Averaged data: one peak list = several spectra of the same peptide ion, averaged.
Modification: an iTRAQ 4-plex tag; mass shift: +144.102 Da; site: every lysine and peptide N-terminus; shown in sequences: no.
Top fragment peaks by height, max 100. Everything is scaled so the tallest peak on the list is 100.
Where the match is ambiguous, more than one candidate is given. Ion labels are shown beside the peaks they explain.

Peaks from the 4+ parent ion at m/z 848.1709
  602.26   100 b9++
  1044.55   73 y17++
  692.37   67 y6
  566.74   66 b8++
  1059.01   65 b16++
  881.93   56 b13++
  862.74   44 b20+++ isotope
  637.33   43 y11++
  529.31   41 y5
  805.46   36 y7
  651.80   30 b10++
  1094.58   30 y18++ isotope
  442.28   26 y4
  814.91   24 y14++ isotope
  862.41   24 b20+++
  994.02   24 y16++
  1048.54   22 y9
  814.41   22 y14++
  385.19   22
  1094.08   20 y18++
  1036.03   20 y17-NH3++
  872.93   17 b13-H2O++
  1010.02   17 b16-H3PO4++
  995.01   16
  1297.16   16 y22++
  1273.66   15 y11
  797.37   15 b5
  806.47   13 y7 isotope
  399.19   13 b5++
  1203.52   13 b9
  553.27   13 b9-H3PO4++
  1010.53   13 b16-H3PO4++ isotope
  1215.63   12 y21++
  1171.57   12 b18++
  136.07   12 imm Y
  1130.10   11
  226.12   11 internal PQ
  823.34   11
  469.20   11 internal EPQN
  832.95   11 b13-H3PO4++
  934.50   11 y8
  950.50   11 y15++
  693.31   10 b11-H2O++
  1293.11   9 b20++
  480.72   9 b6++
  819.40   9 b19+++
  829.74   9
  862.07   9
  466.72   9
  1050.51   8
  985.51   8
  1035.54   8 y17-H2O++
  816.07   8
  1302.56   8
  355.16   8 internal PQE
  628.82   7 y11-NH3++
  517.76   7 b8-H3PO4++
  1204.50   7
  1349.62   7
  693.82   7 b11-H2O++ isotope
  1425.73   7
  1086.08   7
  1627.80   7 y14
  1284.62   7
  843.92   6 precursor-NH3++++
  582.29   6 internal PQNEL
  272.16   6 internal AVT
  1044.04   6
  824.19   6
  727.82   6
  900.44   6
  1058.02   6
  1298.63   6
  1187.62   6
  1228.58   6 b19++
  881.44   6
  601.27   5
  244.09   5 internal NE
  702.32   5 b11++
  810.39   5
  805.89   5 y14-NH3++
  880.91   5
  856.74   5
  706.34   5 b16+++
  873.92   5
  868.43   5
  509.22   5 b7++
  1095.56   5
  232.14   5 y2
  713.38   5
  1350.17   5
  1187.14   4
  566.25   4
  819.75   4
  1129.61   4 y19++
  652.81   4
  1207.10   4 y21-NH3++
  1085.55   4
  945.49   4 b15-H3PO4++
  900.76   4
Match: RDS[+79.9663]TIYGDAVTSKPQEPQNELYSPLGR, 0.80 or RDST[+79.9663]IYGDAVTSKPQEPQNELYSPLGR, 0.20
Protein: Immunoglobulin-like and fibronectin type III domain-containing protein 1 (Igfn1, Q3KNY0); Position in protein: 1862-1888

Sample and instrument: Species sampled: Mus musculus. Spectra were acquired by HCD fragmentation.